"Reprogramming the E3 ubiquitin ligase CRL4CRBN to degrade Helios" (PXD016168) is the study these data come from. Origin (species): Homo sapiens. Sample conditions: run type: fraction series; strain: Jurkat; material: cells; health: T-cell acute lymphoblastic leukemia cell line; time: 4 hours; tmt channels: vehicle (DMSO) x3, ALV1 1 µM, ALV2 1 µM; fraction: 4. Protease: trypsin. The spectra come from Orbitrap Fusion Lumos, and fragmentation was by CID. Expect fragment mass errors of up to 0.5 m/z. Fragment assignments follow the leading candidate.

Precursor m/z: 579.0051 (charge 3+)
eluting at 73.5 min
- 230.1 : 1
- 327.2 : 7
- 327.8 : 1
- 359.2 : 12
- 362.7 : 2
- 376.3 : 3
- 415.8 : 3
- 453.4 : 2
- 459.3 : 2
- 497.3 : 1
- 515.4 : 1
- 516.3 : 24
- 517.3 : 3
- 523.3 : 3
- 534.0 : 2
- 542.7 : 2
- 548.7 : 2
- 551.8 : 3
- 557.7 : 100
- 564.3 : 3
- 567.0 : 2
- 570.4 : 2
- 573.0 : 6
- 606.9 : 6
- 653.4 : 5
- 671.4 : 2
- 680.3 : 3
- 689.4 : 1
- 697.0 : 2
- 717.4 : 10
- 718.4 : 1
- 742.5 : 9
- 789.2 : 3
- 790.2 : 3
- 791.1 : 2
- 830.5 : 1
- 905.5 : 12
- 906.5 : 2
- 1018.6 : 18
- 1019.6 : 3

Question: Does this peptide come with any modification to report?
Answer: Yes, namely a TMT 6/10/11-plex tag on the N-terminus, oxidation on M11 and a TMT 6/10/11-plex tag on K12.

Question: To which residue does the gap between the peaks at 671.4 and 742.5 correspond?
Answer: The gap equals 71.1 and corresponds to alanine (A), which has a residue mass of 71.0.

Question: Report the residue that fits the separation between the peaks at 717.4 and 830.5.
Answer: The gap is 113.1, which matches leucine or isoleucine (L/I), residue mass 113.1.

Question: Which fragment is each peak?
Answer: 376.3 y1 +K(tmt) | 523.3 y2 +M(ox) | 717.4 y4 +HG | 830.5 y5 +I | 415.8 y5(2+) | 570.4 b4 | 671.4 b5 +T | 742.5 b6 +A | 905.5 b7 +Y | 1018.6 b8 +I | 606.9 b10(2+) +HG | 680.3 b11(2+) +M(ox) | 653.4 b5-H2O | 362.7 b6-H2O(2+) | 359.2 y1-NH3 or y4(2+) | 573.0 prec-H2O(3+) | 718.4 y4 13C | 906.5 b7 13C | 1019.6 b8 13C

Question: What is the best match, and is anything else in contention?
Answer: (tmt)-LGLGTAYIHGM(ox)K(tmt)
Probability correct: 0.99

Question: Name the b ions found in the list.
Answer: b4, b5, b6, b7, b8, b10 and b11.

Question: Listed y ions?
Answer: y1, y2, y4 and y5.

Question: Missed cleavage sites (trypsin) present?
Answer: The peptide contains none.